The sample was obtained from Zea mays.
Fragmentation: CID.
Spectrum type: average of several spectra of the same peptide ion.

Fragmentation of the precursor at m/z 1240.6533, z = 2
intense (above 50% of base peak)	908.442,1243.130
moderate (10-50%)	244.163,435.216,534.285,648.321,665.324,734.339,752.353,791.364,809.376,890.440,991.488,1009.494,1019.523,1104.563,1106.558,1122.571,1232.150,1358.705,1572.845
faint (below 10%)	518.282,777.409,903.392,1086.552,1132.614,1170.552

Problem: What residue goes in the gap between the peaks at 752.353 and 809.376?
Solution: The interval measures 57.023 and matches glycine (G), residue mass 57.021.

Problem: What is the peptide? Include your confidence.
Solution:
#1 YASLVMSGVTLPELGFTEEVIPK [very strong]

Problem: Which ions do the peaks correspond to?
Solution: y2 244.16, b4 435.22, b5 534.29, b6 665.32, b7-H2O 734.34, b7 752.35, b8-H2O 791.36, b8 809.38, b9-H2O 890.44, b9 908.44, b10-H2O 991.49, b10 1009.49, y9 1019.52, b11-H2O 1104.56, b11 1122.57, y10 1132.61, y12 1358.71, y14 1572.85

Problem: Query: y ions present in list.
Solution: y2, y9, y10, y12 and y14.

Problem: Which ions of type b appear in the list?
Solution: b4, b5, b6, b7, b8, b9, b10 and b11.

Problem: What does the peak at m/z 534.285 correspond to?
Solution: The ion b5 gives the peak at m/z 534.285; it corresponds to the first 5 residues (YASLV), charge 1+.